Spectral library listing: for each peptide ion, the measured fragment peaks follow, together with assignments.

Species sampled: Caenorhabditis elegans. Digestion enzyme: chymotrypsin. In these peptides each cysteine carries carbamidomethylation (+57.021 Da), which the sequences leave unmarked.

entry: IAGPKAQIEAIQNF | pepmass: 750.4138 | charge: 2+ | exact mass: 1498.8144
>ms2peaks
129.102	15
136.075	14
157.134	12 a2+
165.055	13
166.087	23 y1+
182.081	25
185.129	20 b2+
197.165	17
213.124	11
215.140	13
221.093	10
225.099	9
226.156	11
242.150	15 b3+
242.187	11
243.110	13
246.077	19
253.119	8
263.103	25 y2-NH3+
267.135	32
280.130	17 y2+
283.177	8 internal GPK
325.224	8
326.172	9
328.130	17
343.235	8
344.183	9
353.220	20
356.219	11
371.230	42
373.152	7
390.179	26 y3-H2O+
401.047	8
429.042	18
438.308	10
454.268	10
456.320	46
466.304	9
472.278	12
482.274	7
484.315	61
506.238	7
520.327	9 b6-H2O+
538.336	17 b6+
557.368	13
567.353	18
585.363	28
595.359	14
603.375	8
635.390	19
637.332	8
666.395	39 b7+
724.401	16
732.429	14
738.418	12
779.480	36 b8+
795.438	37
851.501	8
866.477	14
908.523	64 b9+
951.565	6 a10+
961.549	9 b10-H2O+
979.560	100 b10+
1092.643	22 b11+
//
Confidence in the match: confident

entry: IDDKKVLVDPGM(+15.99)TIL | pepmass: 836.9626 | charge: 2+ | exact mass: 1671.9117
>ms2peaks
155.082	33
166.086	33
179.048	100
183.113	26
185.092	36
185.165	26
187.071	31
187.107	33
187.144	80
201.123	78 a2+
213.159	30
215.139	61
226.119	28
229.118	22 b2+
238.119	23
244.129	48
245.186	22 y2+
249.090	18
258.109	17
265.155	20
268.166	36
284.161	29
288.101	25
288.119	23
292.132	63
302.117	57 internal PGM(+15.99)
321.156	22
339.239	22
344.144	23 b3+
367.237	18
369.049	18
385.154	90
403.165	46 internal PGM(+15.99)T
417.144	17 internal DPGM(+15.99)
488.255	26
498.240	30
500.181	21
540.183	20
551.786	18
561.140	20
571.309	18
579.152	53
582.324	25 b5-H2O+
600.337	34 b5+
631.277	19
647.346	34 y6+
681.397	27 b6-H2O+
683.447	24
699.404	80 b6+
708.195	42
798.473	28
812.490	37 b7+
819.218	18
855.246	24
911.554	64 b8+
950.321	44
968.321	19
1015.537	21
1026.582	82 b9+
1061.353	21
1097.377	23
1170.614	20
1189.399	18
1207.418	33
//
Confidence in the match: confident

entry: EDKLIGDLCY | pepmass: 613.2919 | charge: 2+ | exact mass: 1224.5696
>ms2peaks
116.017	9
129.103	31
131.118	9
133.043	100 Imm-C(cam)
136.076	54 Imm-Y
165.055	50
173.056	5 internal GD
182.081	75 y1+
183.113	6
197.165	8
199.072	5
201.124	6
226.119	8
227.066	5 b2-H2O+
240.134	7
244.130	5 internal DK
252.069	8
274.122	18 internal LC
279.080	21
285.156	9
286.140	33 internal IGD
296.107	19
303.167	13
324.102	35 y2-H2O+
337.151	22
342.112	100 y2+
355.162	25 b3-H2O+
371.229	6
373.172	22 b3+
399.224	15 internal LIGD
440.251	12
446.171	13 internal GDLC
450.235	23
458.261	7 a4+
468.246	91 b4-H2O+
486.256	61 b4+
515.193	6
525.269	7
527.319	9
532.222	7
536.309	6
553.335	22
571.345	10 a5+
581.330	40 b5-H2O+
594.289	5
599.340	32 b5+
622.283	11
628.277	5
638.352	8 b6-H2O+
640.294	17
640.403	11
656.361	6 b6+
658.305	11
707.373	6
725.383	10
735.367	13
753.378	60 b7-H2O+
771.389	55 b7+
838.467	9
856.478	8 a8+
866.461	12 b8-H2O+
884.472	20 b8+
913.407	5
931.419	7
//
Confidence in the match: confident

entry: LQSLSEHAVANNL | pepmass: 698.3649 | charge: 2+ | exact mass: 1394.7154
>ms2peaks
131.118	57
186.087	13 internal AN
197.129	8
200.139	12
208.097	22
212.092	18
214.155	9 a2+
225.124	45 b2-NH3+
228.135	9 y2-H2O+
229.093	13 internal NN
229.119	25 y2-NH3+
242.150	100 b2+
246.145	27 y2+
294.145	9
301.115	21
308.172	11 internal HAV
311.172	29 b3-H2O+
329.182	29 b3+
343.161	11 y3-NH3+
354.141	15 internal SEH
397.173	10
425.178	28 internal SEHA
493.252	8
524.247	26
526.263	20
538.263	13
554.257	35
595.285	14
597.300	17
607.287	21
625.295	88
637.332	9
696.369	10
706.353	15
709.328	8
724.364	68
736.329	14
738.389	10 y7+
753.352	8
767.405	18 a7+
777.390	16 b7-H2O+
795.400	64 b7+
824.354	15
835.396	18
838.442	18 a8+
848.426	15 b8-H2O+
866.438	57 b8+
906.433	9
909.443	30
923.461	8
937.438	14 y9-NH3+
937.517	8
965.506	51 b9+
1006.460	9
1023.488	13
1024.470	53
1036.542	29 b10+
1134.518	10
1135.502	11
1137.554	25 y11-NH3+
1150.584	21 b11+
1154.578	28 y11+
1264.624	9 b12+
1265.614	31 y12-NH3+
//
Confidence in the match: confident

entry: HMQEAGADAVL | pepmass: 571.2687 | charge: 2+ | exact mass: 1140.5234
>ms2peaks
110.071	7 Imm-H
120.081	4
129.066	5 internal AG
129.102	53
132.102	10 y1+
136.076	4
143.118	3 internal AV-CO
159.076	5 internal AD-CO
171.112	3 internal AV
182.081	3
183.149	3
185.093	3
185.165	9
187.071	12 internal AD
193.108	5
213.160	5 y2-H2O+
228.171	5
229.154	43
231.170	13 y2+
244.093	19 internal GAD
245.186	3
258.108	3 internal QE
269.107	10 b2+
272.160	4
286.139	5 internal DAV
299.126	5 b5++
309.156	4
315.130	8 internal AGAD
327.166	14
341.255	8
355.234	3
359.266	12
379.155	12 b3-H2O+
386.169	3 internal QEAG
397.165	8 b3+
411.664	3 b8-H2O++
412.256	21
422.240	17
440.251	55
440.324	21
458.309	6
526.208	23 b4+
579.235	3 b5-H2O+
597.245	34 b5+
597.297	3
636.256	6 b6-H2O+
654.267	37 b6+
658.363	9
697.310	3 a7+
703.270	3
707.295	4 b7-H2O+
725.303	23 b7+
757.432	6
814.387	4
822.322	8 b8-H2O+
840.331	100 b8+
840.427	3
856.503	3
883.373	18 a9+
893.354	8 b9-H2O+
911.368	76 b9+
914.459	3
929.411	7
1010.437	6 b10+
//
Confidence in the match: confident